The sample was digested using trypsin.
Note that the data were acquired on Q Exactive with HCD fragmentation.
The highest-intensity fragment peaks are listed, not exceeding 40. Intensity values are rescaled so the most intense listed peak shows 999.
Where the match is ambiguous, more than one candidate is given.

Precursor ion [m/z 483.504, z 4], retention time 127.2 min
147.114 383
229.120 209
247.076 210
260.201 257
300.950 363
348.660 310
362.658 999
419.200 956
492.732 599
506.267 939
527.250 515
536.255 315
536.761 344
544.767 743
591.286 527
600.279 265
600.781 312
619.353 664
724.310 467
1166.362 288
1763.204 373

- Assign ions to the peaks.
  147.114 (y(1)), 229.120 (internal LD), 247.076 (internal DM), 260.201 (y(2)), 362.658 (b(6)++), 419.200 (b(7)++), 492.732 (b(8)++), 506.267 (y(4)), 527.250 (b(9)-H2O++), 536.255 (b(9)++), 536.761 (b(9)++ iso1), 591.286 (b(10)-H2O++), 600.279 (b(10)++), 600.781 (b(10)++ iso1), 619.353 (y(5)), 724.310 (b(6))

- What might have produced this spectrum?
  REEDGHLFSQLLDMLK, probability 99%

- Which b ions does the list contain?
  b6, b7, b8, b9 and b10.

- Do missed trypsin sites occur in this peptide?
  1, namely after R1.

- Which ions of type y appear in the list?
  y1, y2, y4 and y5.